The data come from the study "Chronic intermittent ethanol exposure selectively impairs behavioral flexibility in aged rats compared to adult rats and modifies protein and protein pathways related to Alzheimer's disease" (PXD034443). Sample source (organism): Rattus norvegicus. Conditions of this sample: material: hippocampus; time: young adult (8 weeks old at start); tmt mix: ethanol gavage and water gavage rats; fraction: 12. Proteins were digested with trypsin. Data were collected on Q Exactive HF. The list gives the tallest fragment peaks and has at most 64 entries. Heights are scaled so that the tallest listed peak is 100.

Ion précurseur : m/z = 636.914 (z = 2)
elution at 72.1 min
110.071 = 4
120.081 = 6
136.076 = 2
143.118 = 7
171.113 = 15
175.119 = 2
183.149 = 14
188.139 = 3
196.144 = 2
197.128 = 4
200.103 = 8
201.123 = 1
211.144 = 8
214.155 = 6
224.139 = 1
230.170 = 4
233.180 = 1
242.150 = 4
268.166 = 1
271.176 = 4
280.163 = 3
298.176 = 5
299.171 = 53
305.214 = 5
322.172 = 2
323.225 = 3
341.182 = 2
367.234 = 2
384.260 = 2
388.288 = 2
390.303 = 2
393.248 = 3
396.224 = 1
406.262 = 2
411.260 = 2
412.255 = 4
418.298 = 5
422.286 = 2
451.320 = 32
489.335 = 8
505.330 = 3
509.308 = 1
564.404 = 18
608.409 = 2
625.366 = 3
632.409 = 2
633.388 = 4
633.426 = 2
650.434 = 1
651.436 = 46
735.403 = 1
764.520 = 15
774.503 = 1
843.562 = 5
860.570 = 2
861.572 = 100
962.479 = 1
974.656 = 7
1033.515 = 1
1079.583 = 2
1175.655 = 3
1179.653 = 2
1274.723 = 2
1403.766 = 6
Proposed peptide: VAQLPLSLK[TMTpro]
Match confidence: near certain, 99%
Mods: a TMTpro tag on K9; Formula: C53[13C]7H106N12[15N]2O15; Theoretical neutral mass: 1271.8138 Da; Matched intensity: 79%; Bonds covered: 7 of 8; Protein match: Neuronal pentraxin receptor (Nptxr, O35764)
Peak assignments:
110.071 = 4 ?
120.081 = 6 ?
136.076 = 2 ?
143.118 = 7 a2
171.113 = 15 b2
175.119 = 2 ?
183.149 = 14 int. LP-CO
188.139 = 3 ?
196.144 = 2 ?
197.128 = 4 ?
200.103 = 8 int. AQ
201.123 = 1 int. LS
211.144 = 8 int. LP
214.155 = 6 int. QL-CO
224.139 = 1 ?
230.170 = 4 ?
233.180 = 1 ?
242.150 = 4 int. QL
268.166 = 1 ?
271.176 = 4 a3
280.163 = 3 int. PLS-H2O
298.176 = 5 int. PLS
299.171 = 53 b3
305.214 = 5 cleaved tag
322.172 = 2 ?
323.225 = 3 ?
341.182 = 2 ?
367.234 = 2 ?
384.260 = 2 a4
388.288 = 2 ?
390.303 = 2 ?
393.248 = 3 ?
396.224 = 1 ?
406.262 = 2 ?
411.260 = 2 int. LPLS
412.255 = 4 b4
418.298 = 5 ?
422.286 = 2 y5-H2O^2
451.320 = 32 y1
489.335 = 8 ?
505.330 = 3 ?
509.308 = 1 b5
564.404 = 18 y2
608.409 = 2 ?
625.366 = 3 ?
632.409 = 2 ?
633.388 = 4 ?
633.426 = 2 y3-H2O
650.434 = 1 ?
651.436 = 46 y3
735.403 = 1 ?
764.520 = 15 y4
774.503 = 1 ?
843.562 = 5 y5-H2O
860.570 = 2 ?
861.572 = 100 y5
962.479 = 1 ?
974.656 = 7 y6
1033.515 = 1 ?
1079.583 = 2 ?
1175.655 = 3 ?
1179.653 = 2 ?
1274.723 = 2 ?
1403.766 = 6 ?